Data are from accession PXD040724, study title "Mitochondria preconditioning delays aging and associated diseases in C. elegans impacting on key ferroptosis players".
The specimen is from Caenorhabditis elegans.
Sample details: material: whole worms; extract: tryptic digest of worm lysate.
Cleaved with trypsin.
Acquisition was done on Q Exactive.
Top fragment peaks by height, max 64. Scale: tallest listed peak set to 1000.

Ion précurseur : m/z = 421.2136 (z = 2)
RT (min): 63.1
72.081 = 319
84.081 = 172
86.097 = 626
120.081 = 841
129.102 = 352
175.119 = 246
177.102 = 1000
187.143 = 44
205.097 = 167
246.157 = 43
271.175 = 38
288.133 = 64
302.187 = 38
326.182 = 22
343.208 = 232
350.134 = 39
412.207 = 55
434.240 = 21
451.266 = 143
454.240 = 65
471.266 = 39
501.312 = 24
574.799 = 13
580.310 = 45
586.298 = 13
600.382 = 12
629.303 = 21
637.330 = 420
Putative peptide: GFGEYIR (99%)
Monoisotopic mass: 840.4130 Da | Mass error: -0.4 ppm | Intensity explained: 71% | Bonds covered: 4 of 6 | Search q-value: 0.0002 | Precursor neutral mass: 840.413 Da | Stretches of unproven order: G1-F2, Y5-I6
Peak assignments:
86.097  immonium L/I
120.081  immonium F
175.119  y(1)
177.102  a(2)
205.097  b(2)
271.175  y(2)-NH3
350.134  int(GEY)
412.207  prec-H2O++
434.240  y(3)-NH3
451.266  y(3)
580.310  y(4)
637.330  y(5)